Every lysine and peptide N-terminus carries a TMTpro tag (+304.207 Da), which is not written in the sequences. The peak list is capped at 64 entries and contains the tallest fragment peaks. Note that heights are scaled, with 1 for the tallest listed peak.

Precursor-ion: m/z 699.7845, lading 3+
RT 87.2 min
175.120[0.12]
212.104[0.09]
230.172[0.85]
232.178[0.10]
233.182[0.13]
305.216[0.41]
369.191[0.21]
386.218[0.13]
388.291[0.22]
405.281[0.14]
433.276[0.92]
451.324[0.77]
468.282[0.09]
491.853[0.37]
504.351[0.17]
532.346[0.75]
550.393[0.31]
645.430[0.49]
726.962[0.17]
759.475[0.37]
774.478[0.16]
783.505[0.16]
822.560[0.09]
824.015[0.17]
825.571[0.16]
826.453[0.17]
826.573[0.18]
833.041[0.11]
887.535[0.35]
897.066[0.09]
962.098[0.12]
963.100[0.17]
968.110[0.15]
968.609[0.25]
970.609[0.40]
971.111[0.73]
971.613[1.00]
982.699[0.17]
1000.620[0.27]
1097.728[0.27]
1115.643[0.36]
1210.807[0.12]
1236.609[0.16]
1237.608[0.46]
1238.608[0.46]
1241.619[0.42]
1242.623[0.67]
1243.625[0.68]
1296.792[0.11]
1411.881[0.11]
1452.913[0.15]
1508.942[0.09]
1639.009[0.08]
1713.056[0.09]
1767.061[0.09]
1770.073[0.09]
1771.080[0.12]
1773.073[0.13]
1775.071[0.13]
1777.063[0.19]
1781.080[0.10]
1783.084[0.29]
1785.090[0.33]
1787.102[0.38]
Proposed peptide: QVLNQIDKVK
Confidence: 99%
Not ruled out: -
PTMs: only the fixed ones
Formula: C76[13C]21H168N18[15N]6O25
Monoisotopic mass: 2096.3139 Da
Error: +8.5 ppm
Intensity explained: 40%
Cleavages seen: 9 of 9
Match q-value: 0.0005
From protein: Alpha-2-HS-glycoprotein (Ahsg, P29699)
Position in protein: 58-67
Protein's organism: Mus musculus
Neutral mass: 2096.332 Da
Residues whose order the peaks leave open: none
Marked peaks: 433.276 -> b1; 451.324 -> y1; 532.346 -> b2; 645.430 -> b3; 305.216 -> whole tag; 759.475 -> b4; 491.853 -> y3++; 1115.643 -> b7; 887.535 -> b5; 550.393 -> y2; 1000.620 -> b6; 1097.728 -> y4; 824.015 -> b9++; 726.962 -> y7++; 504.351 -> a2; 982.699 -> y3; 783.505 -> y8++; 774.478 -> b8++; 1452.913 -> y7; 405.281 -> a1; 1210.807 -> y5; 833.041 -> y9++

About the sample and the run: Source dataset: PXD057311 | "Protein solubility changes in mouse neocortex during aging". Source species: Mus musculus. The sample: run type: fraction series; material: neocortex; fraction: basic pH fraction 20. Protease for the digest: trypsin. Note that the data were acquired on Orbitrap Exploris 480 with HCD fragmentation.